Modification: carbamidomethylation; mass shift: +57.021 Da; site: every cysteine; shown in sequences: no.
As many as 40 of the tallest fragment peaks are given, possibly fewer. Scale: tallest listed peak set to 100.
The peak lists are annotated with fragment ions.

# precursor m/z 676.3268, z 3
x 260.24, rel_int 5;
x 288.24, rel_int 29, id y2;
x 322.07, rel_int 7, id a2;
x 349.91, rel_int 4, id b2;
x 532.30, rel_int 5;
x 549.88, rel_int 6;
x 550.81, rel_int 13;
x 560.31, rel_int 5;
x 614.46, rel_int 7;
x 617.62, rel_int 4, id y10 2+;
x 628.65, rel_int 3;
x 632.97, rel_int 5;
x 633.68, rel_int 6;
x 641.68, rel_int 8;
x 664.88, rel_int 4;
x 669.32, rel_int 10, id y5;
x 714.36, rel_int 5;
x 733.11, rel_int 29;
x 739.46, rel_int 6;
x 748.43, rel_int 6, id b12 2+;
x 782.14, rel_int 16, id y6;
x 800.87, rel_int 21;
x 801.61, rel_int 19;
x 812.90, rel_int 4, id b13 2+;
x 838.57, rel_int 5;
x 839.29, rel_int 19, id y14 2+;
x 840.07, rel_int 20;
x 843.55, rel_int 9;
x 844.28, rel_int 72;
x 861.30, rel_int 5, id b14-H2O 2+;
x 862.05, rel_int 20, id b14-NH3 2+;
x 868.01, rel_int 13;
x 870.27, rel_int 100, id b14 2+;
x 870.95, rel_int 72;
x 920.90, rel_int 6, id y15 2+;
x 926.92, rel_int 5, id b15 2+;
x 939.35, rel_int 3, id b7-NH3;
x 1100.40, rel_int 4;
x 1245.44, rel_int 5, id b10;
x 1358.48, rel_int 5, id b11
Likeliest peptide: WYAEKDYAAFLHEDLR [near certain, 99%]
Modified residues: none; Elemental formula: C95H131N23O27; Monoisotopic mass: 2025.9585 Da; Mass error: +0.0 ppm; Bond coverage: 9 of 15; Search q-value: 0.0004; Protein's organism: Trichococcus patagoniensis; Neutral mass: 2025.959 Da

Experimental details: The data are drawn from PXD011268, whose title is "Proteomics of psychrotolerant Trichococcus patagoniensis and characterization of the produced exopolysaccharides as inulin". Organism: Trichococcus patagoniensis. Experimental condition: strain: DSM 18806T; material: cells; treatment: growth at 30 °C; extract: French press lysate, in-gel tryptic digest; fraction: gel slice b. Protease: trypsin. Spectra were acquired by CID fragmentation; the instrument was LTQ Orbitrap. Expect fragment mass errors of up to 0.5 m/z.